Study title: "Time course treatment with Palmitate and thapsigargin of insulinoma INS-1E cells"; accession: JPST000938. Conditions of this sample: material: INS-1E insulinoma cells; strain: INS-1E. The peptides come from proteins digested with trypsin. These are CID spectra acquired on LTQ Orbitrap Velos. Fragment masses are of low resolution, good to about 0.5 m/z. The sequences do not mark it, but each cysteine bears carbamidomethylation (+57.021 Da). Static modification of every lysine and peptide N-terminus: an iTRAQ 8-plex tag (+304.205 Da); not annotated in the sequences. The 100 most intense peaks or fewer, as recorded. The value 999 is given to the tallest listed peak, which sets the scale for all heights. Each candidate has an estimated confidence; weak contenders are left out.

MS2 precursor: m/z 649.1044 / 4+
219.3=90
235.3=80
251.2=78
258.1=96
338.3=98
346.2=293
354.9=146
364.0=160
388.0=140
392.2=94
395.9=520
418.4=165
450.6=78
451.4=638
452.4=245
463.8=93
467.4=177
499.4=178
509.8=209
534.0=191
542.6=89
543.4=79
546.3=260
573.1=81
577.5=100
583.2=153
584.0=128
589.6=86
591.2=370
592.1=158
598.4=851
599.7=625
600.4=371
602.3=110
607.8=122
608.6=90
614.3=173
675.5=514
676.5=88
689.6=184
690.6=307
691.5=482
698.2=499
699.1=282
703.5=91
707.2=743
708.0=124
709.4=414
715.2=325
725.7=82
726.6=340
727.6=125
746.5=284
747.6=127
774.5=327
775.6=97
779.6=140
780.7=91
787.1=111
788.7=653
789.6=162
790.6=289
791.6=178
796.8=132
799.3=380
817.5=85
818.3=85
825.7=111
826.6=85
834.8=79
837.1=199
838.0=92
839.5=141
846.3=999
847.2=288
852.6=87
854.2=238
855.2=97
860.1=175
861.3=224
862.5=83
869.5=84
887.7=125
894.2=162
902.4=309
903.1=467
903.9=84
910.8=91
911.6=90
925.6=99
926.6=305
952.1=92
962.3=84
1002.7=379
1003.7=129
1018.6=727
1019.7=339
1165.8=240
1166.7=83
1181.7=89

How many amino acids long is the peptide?
The peptide is 17 residues long.

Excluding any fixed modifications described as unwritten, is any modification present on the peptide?
Yes. Modification entry: dioxidation on M16.

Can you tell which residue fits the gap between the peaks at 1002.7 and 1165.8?
The gap amounts to 163.1; the matching residue is tyrosine (Y) at residue mass 163.1.

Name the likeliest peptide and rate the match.
1) LQEVLDYLTNSASLQM[Dioxidation]K (90%)

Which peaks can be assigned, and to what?
y1: 451.4
b3: 675.5
b6: 1002.7
b4: 774.5
y10++: 715.2
b9++: 690.6
b14++: 926.6
b2: 546.3
y1 M+1: 452.4
b7: 1165.8
y12++: 854.2
y2: 614.3
b1: 418.4
y11++: 796.8
b6 M+1: 1003.7
b5: 887.7
b4 M+1: 775.6
y13++: 910.8
b3 M+1: 676.5
b7 M+1: 1166.7